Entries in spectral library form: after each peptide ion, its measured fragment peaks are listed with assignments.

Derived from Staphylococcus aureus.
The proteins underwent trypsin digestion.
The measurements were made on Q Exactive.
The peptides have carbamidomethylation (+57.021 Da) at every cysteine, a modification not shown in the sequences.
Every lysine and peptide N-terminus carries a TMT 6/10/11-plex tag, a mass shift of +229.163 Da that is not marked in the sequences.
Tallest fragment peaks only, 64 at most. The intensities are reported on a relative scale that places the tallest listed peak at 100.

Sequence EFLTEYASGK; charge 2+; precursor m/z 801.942
moz 120.081 | RelativeIntensity 3 | annotation immonium F / moz 136.076 | RelativeIntensity 3 | annotation immonium Y / moz 155.125 | RelativeIntensity 2 / moz 173.149 | RelativeIntensity 6
moz 175.156 | RelativeIntensity 4 / moz 186.153 | RelativeIntensity 4 / moz 188.159 | RelativeIntensity 7 / moz 229.166 | RelativeIntensity 3
moz 230.170 | RelativeIntensity 100 | annotation intact tag / moz 231.097 | RelativeIntensity 3 | annotation int. TE / moz 233.165 | RelativeIntensity 2 | annotation int. FL-CO / moz 248.180 | RelativeIntensity 3
moz 261.159 | RelativeIntensity 2 | annotation int. FL / moz 313.243 | RelativeIntensity 2 / moz 331.217 | RelativeIntensity 31 | annotation a(1) / moz 358.210 | RelativeIntensity 2
moz 359.212 | RelativeIntensity 86 | annotation b(1) / moz 362.205 | RelativeIntensity 3 | annotation int. FLT / moz 376.275 | RelativeIntensity 22 | annotation y(1) / moz 394.160 | RelativeIntensity 2 | annotation int. TEY
moz 433.297 | RelativeIntensity 37 | annotation y(2) / moz 478.286 | RelativeIntensity 23 | annotation a(2) / moz 502.318 | RelativeIntensity 3 | annotation y(3)-H2O / moz 506.281 | RelativeIntensity 83 | annotation b(2)
moz 520.329 | RelativeIntensity 58 | annotation y(3) / moz 573.357 | RelativeIntensity 2 | annotation y(4)-H2O / moz 590.365 | RelativeIntensity 2 / moz 591.367 | RelativeIntensity 72 | annotation y(4)
moz 619.364 | RelativeIntensity 61 | annotation b(3) / moz 676.378 | RelativeIntensity 6 / moz 692.417 | RelativeIntensity 6 | annotation a(4) / moz 702.401 | RelativeIntensity 9 | annotation b(4)-H2O
moz 720.412 | RelativeIntensity 36 | annotation b(4) / moz 754.429 | RelativeIntensity 61 | annotation y(5) / moz 779.929 | RelativeIntensity 8 / moz 783.931 | RelativeIntensity 2
moz 805.428 | RelativeIntensity 3 / moz 821.459 | RelativeIntensity 14 | annotation a(5) / moz 831.444 | RelativeIntensity 11 | annotation b(5)-H2O / moz 849.454 | RelativeIntensity 65 | annotation b(5)
moz 865.460 | RelativeIntensity 6 | annotation y(6)-H2O / moz 883.471 | RelativeIntensity 31 | annotation y(6) / moz 940.489 | RelativeIntensity 4 / moz 966.509 | RelativeIntensity 5 | annotation y(7)-H2O
moz 984.519 | RelativeIntensity 69 | annotation y(7) / moz 994.507 | RelativeIntensity 2 | annotation b(6)-H2O / moz 1012.518 | RelativeIntensity 38 | annotation b(6) / moz 1055.561 | RelativeIntensity 3 | annotation a(7)
moz 1083.555 | RelativeIntensity 30 | annotation b(7) / moz 1097.603 | RelativeIntensity 27 | annotation y(8) / moz 1142.594 | RelativeIntensity 2 | annotation a(8) / moz 1152.576 | RelativeIntensity 4 | annotation b(8)-H2O
moz 1170.588 | RelativeIntensity 12 | annotation b(8) / moz 1209.599 | RelativeIntensity 3 | annotation b(9)-H2O / moz 1226.661 | RelativeIntensity 2 | annotation y(9)-H2O / moz 1227.609 | RelativeIntensity 5 | annotation b(9)
moz 1244.671 | RelativeIntensity 31 | annotation y(9) / moz 1245.614 | RelativeIntensity 6 / moz 1355.705 | RelativeIntensity 3 / moz 1373.714 | RelativeIntensity 15
moz 1426.740 | RelativeIntensity 3 / moz 1444.751 | RelativeIntensity 30 / moz 1572.869 | RelativeIntensity 2 / moz 1584.865 | RelativeIntensity 24
How sure: 0.99

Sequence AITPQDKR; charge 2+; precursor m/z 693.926
moz 112.087 | RelativeIntensity 4 | annotation immonium R-NH3 / moz 155.126 | RelativeIntensity 3 / moz 173.150 | RelativeIntensity 4 / moz 175.118 | RelativeIntensity 17 | annotation y(1)
moz 175.156 | RelativeIntensity 2 / moz 188.160 | RelativeIntensity 3 / moz 229.167 | RelativeIntensity 2 / moz 230.170 | RelativeIntensity 43 | annotation intact tag
moz 248.181 | RelativeIntensity 3 / moz 266.692 | RelativeIntensity 3 / moz 273.212 | RelativeIntensity 12 | annotation a(1) / moz 301.207 | RelativeIntensity 41 | annotation b(1)
moz 341.145 | RelativeIntensity 3 | annotation int. PQD / moz 376.275 | RelativeIntensity 4 / moz 386.296 | RelativeIntensity 11 | annotation a(2) / moz 414.291 | RelativeIntensity 28 | annotation b(2)
moz 436.759 | RelativeIntensity 5 | annotation y(5)++ / moz 453.281 | RelativeIntensity 2 / moz 465.781 | RelativeIntensity 2 / moz 471.312 | RelativeIntensity 5
moz 471.348 | RelativeIntensity 3 / moz 487.285 | RelativeIntensity 2 | annotation y(6)++ / moz 487.344 | RelativeIntensity 3 | annotation a(3) / moz 497.329 | RelativeIntensity 2 | annotation b(3)-H2O
moz 515.340 | RelativeIntensity 37 | annotation b(3) / moz 524.332 | RelativeIntensity 4 / moz 531.372 | RelativeIntensity 2 / moz 532.377 | RelativeIntensity 100 | annotation y(2)
moz 543.831 | RelativeIntensity 2 | annotation y(7)++ / moz 615.876 | RelativeIntensity 21 / moz 630.373 | RelativeIntensity 3 | annotation y(3)-NH3 / moz 647.405 | RelativeIntensity 3 | annotation y(3)
moz 654.904 | RelativeIntensity 2 / moz 661.876 | RelativeIntensity 2 / moz 663.402 | RelativeIntensity 4 / moz 663.910 | RelativeIntensity 23
moz 671.415 | RelativeIntensity 2 / moz 671.914 | RelativeIntensity 20 / moz 676.898 | RelativeIntensity 4 / moz 684.920 | RelativeIntensity 8 | annotation p-H2O++
moz 685.413 | RelativeIntensity 56 | annotation p-NH3++ / moz 716.413 | RelativeIntensity 3 / moz 740.449 | RelativeIntensity 3 | annotation b(5) / moz 743.462 | RelativeIntensity 3
moz 754.060 | RelativeIntensity 2 / moz 783.491 | RelativeIntensity 2 / moz 811.453 | RelativeIntensity 3 / moz 812.482 | RelativeIntensity 5
moz 855.477 | RelativeIntensity 60 | annotation b(6) / moz 872.513 | RelativeIntensity 24 | annotation y(5) / moz 913.526 | RelativeIntensity 3 / moz 929.535 | RelativeIntensity 5
moz 956.535 | RelativeIntensity 4 | annotation y(6)-NH3 / moz 973.564 | RelativeIntensity 13 | annotation y(6) / moz 1026.617 | RelativeIntensity 2 / moz 1069.621 | RelativeIntensity 2 | annotation y(7)-NH3
moz 1086.647 | RelativeIntensity 16 | annotation y(7) / moz 1140.656 | RelativeIntensity 2 / moz 1157.681 | RelativeIntensity 11 / moz 1168.687 | RelativeIntensity 2
moz 1185.693 | RelativeIntensity 3 / moz 1211.693 | RelativeIntensity 10 / moz 1214.707 | RelativeIntensity 7 / moz 1228.720 | RelativeIntensity 31
How sure: 0.99